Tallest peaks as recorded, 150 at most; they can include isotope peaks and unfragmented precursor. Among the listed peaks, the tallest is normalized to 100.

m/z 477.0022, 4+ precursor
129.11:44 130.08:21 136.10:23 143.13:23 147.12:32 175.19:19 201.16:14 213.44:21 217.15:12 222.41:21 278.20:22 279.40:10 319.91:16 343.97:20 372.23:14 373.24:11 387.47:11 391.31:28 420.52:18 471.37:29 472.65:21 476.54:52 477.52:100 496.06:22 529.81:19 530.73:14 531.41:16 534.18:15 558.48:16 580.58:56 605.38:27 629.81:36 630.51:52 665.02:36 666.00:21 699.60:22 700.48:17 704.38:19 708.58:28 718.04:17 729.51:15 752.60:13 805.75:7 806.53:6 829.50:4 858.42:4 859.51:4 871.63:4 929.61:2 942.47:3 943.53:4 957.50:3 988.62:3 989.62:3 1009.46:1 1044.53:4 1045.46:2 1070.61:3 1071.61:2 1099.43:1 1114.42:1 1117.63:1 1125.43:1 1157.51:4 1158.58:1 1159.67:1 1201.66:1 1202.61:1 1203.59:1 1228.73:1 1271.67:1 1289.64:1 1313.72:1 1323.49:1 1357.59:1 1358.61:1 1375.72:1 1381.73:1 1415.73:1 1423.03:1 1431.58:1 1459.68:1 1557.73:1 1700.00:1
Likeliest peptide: QRSVSQERLEDSVLMK
P(correct): 0.98
PTMs: none
Precursor mass error: +0.6 ppm
Explained intensity: 32%
Bond coverage: 10 of 15
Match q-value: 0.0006
Stretches of unproven order: Q1-R2, E7-D11
Fragment matches:
129.11	y1-H2O
143.13	b2 2+
147.12	y1
278.20	y2
343.97	b6 2+
372.23	b3
391.31	y3
471.37	b4
534.18	b9-H2O 2+
558.48	b5
665.02	b11 2+
699.60	b12-H2O 2+
708.58	b12 2+
718.04	y12 2+
805.75	b14-H2O 2+
1415.73	b12

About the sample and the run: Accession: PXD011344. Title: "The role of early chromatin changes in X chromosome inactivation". The sample was prepared from Mus musculus. Conditions of this sample: strain: TX1072 female embryonic stem cell line or derived clone; material: embryonic stem cell nuclear extract; extract: anti-FLAG immunoprecipitation, on-bead digest. The protein sample was treated with trypsin for digestion. Fragmentation was carried out by HCD, with Orbitrap Fusion as the instrument. Low-resolution MS/MS; allow 0.5 m/z on fragment masses.